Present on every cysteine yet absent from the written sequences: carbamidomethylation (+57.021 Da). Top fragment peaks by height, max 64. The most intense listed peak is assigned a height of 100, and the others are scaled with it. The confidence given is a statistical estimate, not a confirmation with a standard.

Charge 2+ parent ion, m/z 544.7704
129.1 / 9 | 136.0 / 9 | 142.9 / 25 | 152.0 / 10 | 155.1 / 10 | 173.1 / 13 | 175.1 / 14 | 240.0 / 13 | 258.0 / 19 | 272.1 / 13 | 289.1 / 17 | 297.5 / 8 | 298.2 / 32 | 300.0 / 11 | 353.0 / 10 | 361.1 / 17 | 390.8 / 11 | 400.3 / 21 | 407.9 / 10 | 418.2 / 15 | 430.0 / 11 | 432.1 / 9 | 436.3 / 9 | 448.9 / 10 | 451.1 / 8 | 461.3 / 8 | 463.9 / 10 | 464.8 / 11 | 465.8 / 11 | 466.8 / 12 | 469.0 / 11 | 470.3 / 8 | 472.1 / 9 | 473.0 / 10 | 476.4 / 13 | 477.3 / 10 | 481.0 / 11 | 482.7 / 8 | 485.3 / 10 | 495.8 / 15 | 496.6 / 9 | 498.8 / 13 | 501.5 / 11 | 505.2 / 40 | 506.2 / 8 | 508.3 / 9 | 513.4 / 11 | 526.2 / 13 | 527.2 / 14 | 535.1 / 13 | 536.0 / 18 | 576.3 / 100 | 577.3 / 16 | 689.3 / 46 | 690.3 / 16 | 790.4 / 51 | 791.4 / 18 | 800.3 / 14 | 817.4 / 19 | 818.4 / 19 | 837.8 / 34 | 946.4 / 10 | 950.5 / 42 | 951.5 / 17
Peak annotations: 175.1 (y(1)) | 289.1 (y(2)) | 505.2 (y(4)) | 576.3 (y(5)) | 689.3 (y(6)) | 817.4 (y(7)) | 173.1 (b(2)) | 272.1 (b(3)) | 800.3 (b(8)) | 506.2 (y(4) 13C) | 577.3 (y(5) 13C) | 690.3 (y(6) 13C)
Likeliest peptide: DGVQLAESNR
Estimated confidence: confident, 99%
Precursor mass error: +0.4 ppm; Intensity explained: 30%; Backbone bonds with an ion: 7 of 9; Taxon: Homo sapiens; Observed mass: 1087.526 Da

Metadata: The specimen is from Homo sapiens. The sample: strain: HEK293T; material: cells; treatment: biotin; extract: streptavidin pull-down of biotinylated proteins. Proteins were proteolysed with trypsin. Recorded with HCD fragmentation (instrument: Orbitrap Fusion). Fragments were measured at unit resolution, so match them within 0.5 m/z.